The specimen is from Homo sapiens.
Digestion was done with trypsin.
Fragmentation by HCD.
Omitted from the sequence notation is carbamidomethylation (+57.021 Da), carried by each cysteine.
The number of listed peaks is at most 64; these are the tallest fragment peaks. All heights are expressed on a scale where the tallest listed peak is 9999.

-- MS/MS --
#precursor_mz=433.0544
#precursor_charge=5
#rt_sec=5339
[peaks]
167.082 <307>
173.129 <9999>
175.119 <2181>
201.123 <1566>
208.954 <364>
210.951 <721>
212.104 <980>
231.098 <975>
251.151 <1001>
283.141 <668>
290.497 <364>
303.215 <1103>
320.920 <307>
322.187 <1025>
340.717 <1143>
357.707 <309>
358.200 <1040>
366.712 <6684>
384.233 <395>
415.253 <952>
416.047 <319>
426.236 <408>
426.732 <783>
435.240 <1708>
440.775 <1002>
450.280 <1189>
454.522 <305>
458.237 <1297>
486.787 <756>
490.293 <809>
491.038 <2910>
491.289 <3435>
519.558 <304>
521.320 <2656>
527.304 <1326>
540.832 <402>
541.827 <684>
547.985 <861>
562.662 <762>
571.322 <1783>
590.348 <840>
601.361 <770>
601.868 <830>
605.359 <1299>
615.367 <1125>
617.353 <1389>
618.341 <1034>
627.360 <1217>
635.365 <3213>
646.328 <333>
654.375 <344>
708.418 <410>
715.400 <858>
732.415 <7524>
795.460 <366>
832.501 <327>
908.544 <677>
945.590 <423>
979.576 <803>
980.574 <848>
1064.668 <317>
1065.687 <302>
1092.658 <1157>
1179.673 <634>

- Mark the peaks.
  173.13: a2, 175.12: y1, 201.12: b2, 212.10: PN internal, 251.15: LH internal, 283.14: PNA internal, 290.50: y7+++, 303.22: y2, 322.19: ALH internal, 358.20: y6-NH3++, 366.71: y6++, 426.73: y7-NH3++, 435.24: y7++, 450.28: y3, 521.32: y4, 527.30: y9++, 562.66: y14+++, 571.32: b15+++, 590.35: b10++, 605.36: y15+++, 615.37: b5-NH3, 618.34: y5-NH3, 627.36: y11++, 635.37: y5, 654.38: y16+++, 732.42: y6, 908.54: b7, 1179.67: b10

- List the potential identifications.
  1. SLFKRLYSLALHPNAFKR, probability 99%

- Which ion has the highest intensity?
  The ion a2 gives the peak at m/z 173.129; it corresponds to the first 2 residues (SL), charge 1+, minus CO.

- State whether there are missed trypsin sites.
  3 altogether: after K4, R5 and K17.

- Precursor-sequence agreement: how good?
  Theoretical m/z 433.0537; mass error +1.7 ppm.